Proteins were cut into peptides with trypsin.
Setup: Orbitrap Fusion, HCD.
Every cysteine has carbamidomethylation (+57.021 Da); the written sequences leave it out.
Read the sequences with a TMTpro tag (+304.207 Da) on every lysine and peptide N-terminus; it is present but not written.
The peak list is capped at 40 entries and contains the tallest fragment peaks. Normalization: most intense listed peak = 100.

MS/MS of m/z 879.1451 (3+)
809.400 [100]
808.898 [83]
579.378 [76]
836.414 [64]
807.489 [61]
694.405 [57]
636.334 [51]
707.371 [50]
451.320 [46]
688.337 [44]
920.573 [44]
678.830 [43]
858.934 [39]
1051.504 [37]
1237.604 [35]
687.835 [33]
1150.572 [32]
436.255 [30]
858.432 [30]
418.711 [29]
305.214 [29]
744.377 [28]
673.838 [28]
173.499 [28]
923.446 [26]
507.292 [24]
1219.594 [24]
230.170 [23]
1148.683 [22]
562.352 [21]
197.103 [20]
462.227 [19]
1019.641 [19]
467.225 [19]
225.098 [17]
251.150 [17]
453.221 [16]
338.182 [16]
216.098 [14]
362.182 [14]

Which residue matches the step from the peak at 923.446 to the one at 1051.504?
Gap 128.058: glutamine (Q), residue mass 128.059.

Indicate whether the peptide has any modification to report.
Modifications to report: none.

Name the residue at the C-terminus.
That is lysine (K).

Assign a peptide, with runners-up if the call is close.
MAEAESQVSHLEVILDQK, high, 99%

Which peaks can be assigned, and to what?
- y1, 451.320
- y2, 579.378
- y3, 694.405
- y4, 807.489
- y5, 920.573
- y6, 1019.641
- y7, 1148.683
- b1, 436.255
- b2, 507.292
- b3, 636.334
- b4, 707.371
- b5, 836.414
- b6, 923.446
- b7, 1051.504
- b8, 1150.572
- b9, 1237.604
- b10++, 687.835
- b11++, 744.377
- b12++, 808.898
- b13++, 858.432
- y2-NH3, 562.352
- b9-H2O, 1219.594
- b10-H2O++, 678.830
- internal-SH-CO, 197.103
- internal-SQ, 216.098
- internal-SH, 225.098
- internal-HL, 251.150
- internal-SHL, 338.182
- internal-SHLE, 467.225
- intact tag, 305.214
- b10++ isotope, 688.337
- b12++ isotope, 809.400
- b13++ isotope, 858.934

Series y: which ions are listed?
y1, y2, y3, y4, y5, y6 and y7.